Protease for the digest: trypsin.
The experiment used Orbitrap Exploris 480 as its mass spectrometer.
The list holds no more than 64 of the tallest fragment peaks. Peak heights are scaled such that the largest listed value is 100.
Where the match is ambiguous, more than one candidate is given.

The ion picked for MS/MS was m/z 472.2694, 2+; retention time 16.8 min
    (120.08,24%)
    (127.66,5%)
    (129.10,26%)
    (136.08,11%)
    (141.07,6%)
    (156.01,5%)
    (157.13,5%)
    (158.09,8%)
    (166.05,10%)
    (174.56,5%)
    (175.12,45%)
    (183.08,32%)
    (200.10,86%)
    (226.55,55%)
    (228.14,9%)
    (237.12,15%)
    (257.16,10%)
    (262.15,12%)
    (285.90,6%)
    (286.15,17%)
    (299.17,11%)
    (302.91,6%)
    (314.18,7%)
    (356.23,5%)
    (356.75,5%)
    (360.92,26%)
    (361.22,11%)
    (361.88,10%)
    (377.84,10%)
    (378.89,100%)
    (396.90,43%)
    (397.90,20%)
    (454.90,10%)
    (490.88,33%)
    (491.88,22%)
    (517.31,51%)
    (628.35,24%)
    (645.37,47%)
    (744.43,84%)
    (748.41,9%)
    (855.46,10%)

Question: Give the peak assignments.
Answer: {"158.09": "y1-NH3", "175.12": "y1", "183.08": "b2-NH3", "200.10": "b2", "228.14": "internal QV", "262.15": "y2", "299.17": "b3", "314.18": "y6-H2O^2", "361.22": "y3", "517.31": "y5", "628.35": "y6-NH3", "645.37": "y6", "744.43": "y7", "855.46": "y8-NH3"}

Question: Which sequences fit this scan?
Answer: AQVQGVVSR, 99%